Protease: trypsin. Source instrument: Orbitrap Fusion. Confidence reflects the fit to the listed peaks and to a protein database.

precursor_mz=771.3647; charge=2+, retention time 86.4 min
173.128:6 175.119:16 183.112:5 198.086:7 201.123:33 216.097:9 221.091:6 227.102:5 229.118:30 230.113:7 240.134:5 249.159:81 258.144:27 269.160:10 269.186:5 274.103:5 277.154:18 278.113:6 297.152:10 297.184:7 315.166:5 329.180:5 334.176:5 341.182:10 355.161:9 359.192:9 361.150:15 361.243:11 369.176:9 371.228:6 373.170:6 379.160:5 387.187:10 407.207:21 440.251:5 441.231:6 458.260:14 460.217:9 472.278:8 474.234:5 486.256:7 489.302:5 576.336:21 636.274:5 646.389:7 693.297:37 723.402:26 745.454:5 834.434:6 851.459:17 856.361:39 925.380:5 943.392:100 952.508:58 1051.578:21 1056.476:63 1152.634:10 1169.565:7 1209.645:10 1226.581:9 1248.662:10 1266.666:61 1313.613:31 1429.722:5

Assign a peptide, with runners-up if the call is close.
VESGLLSYGNDMTR [very strong]

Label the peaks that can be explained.
175.119 [y1] | 201.123 [a2] | 221.091 [int YG] | 229.118 [b2] | 240.134 [int SGL-H2O] | 258.144 [int SGL] | 274.103 [int ESG] | 355.161 [b4-H2O] | 371.228 [int SGLL] | 373.170 [b4] | 387.187 [int ESGL] | 407.207 [y3] | 458.260 [a5] | 486.256 [b5] | 636.274 [y5] | 693.297 [y6] | 856.361 [y7] | 925.380 [y8-H2O] | 943.392 [y8] | 1056.476 [y9] | 1169.565 [y10] | 1226.581 [y11] | 1313.613 [y12]
Another precursor seems to contribute: LYGGTVTQFSQTIK, charge 2, m/z 771.91; its peaks: 277.154 [b2] | 334.176 [b3] | 361.243 [y3] | 489.302 [y4] | 576.336 [y5] | 723.402 [y6] | 851.459 [y7] | 952.508 [y8] | 1051.578 [y9] | 1209.645 [y11] | 1266.666 [y12] | 1429.722 [y13]